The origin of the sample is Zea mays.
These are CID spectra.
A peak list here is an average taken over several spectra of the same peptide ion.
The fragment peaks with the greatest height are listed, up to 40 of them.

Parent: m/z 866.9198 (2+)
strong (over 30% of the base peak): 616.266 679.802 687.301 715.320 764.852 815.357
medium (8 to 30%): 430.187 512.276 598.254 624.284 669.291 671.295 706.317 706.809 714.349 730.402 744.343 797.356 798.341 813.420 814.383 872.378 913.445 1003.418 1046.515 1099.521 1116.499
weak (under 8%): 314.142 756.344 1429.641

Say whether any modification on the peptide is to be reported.
Nope.

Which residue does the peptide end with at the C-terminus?
Residue: serine (S).

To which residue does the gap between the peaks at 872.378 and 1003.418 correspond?
The residue mass of methionine (M) is 131.040, which matches the gap of 131.040.

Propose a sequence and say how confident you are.
ETAQWAQGMINQAVVS
Assignment confidence: 99%

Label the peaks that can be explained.
616.266 [b5], 687.301 [b6], 815.357 [b7], 1003.418 [b9], 1116.499 [b10], 430.187 [b4], 598.254 [b5-H2O], 669.291 [b6-H2O], 872.378 [b8], 730.402 [y7], 1046.515 [y10], 1429.641 [b13], 314.142 [int(NQA)]

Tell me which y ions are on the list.
y7 and y10.

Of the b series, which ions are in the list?
b4, b5, b6, b7, b8, b9, b10 and b13.

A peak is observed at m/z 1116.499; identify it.
That peak, m/z 1116.499, is b10: the first 10 residues (ETAQWAQGMI), charge 1+.